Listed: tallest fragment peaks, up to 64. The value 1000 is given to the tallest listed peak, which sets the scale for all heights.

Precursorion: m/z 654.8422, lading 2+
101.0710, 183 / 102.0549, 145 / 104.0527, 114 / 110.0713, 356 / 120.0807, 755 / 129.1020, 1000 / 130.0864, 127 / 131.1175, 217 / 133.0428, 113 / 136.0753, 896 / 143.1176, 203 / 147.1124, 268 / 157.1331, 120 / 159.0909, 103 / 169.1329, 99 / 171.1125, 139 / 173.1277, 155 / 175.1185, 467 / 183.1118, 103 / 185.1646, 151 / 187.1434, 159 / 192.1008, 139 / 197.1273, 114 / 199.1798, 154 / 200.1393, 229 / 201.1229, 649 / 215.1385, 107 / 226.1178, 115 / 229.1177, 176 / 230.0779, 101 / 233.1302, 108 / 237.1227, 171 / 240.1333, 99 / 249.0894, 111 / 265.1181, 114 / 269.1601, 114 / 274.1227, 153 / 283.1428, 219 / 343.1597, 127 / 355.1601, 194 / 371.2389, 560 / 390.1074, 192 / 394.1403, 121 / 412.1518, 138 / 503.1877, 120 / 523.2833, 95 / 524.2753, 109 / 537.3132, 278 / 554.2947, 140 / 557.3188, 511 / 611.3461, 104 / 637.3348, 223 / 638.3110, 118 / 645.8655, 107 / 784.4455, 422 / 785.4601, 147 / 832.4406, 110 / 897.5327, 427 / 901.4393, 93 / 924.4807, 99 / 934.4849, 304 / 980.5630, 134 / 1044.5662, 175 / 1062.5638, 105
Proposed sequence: YTM(ox)LQVWPVR [almost certain]
Modified residues: oxidation on M3
Precursor error: +0.2 ppm
Bond coverage: 6 of 9
Order not shown by the fragments: Y1-T2, Q5-V6, P8-V9
Labelled peaks:
101.0710  imm(Q)
104.0527  imm(M)
136.0753  imm(Y)
159.0909  imm(W)
175.1185  y1+
237.1227  a2+
265.1181  b2+
371.2389  y3+
394.1403  b3-H2O+
412.1518  b3+
557.3188  y4+
784.4455  y6+
897.5327  y7+
980.5630  y8-CH4SO+
1044.5662  y8+

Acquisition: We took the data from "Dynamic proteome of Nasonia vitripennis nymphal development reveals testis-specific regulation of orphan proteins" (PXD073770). Taxonomy: Nasonia vitripennis. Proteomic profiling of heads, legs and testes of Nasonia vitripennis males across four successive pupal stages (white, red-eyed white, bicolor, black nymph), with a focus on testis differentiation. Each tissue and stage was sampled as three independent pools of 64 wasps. Digestion enzyme: trypsin. Acquisition was done on Q Exactive HF.